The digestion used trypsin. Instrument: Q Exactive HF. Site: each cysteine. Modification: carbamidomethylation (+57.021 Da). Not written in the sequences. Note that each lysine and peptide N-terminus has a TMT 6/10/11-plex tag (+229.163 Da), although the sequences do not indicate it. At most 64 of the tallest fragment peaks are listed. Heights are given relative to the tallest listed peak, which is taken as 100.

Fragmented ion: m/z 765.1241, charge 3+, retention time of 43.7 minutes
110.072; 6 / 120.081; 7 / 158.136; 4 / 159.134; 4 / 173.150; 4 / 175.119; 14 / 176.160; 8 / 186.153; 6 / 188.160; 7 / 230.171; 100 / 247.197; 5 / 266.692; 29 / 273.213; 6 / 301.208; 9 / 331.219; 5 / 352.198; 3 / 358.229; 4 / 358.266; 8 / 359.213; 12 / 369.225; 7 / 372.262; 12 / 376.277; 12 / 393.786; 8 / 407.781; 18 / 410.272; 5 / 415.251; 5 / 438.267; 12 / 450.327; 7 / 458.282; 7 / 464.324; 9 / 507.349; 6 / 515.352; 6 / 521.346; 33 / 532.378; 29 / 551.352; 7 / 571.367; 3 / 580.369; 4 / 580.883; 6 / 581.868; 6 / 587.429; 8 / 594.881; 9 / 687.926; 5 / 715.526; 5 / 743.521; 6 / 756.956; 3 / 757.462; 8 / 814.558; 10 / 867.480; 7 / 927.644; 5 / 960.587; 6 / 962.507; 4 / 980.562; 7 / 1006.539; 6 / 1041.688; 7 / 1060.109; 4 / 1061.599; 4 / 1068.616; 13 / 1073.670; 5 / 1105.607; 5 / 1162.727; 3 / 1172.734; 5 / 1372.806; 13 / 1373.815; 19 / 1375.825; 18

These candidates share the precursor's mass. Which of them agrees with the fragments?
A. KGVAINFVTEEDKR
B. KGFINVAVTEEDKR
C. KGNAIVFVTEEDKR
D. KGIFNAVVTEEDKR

A

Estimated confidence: 0.99
Interpreted peaks:
imm F: 120.081
y1: 175.119
tag ion: 230.171
y2++: 266.692
b3++: 372.262
b4++: 407.781
b5++: 464.324
y2-NH3: 515.352
b6++: 521.346
y2: 532.378
b1: 587.429
b7++: 594.881
a3: 715.526
b3: 743.521
b4: 814.558
b5: 927.644
y6: 1006.539
b6: 1041.688
y7: 1105.607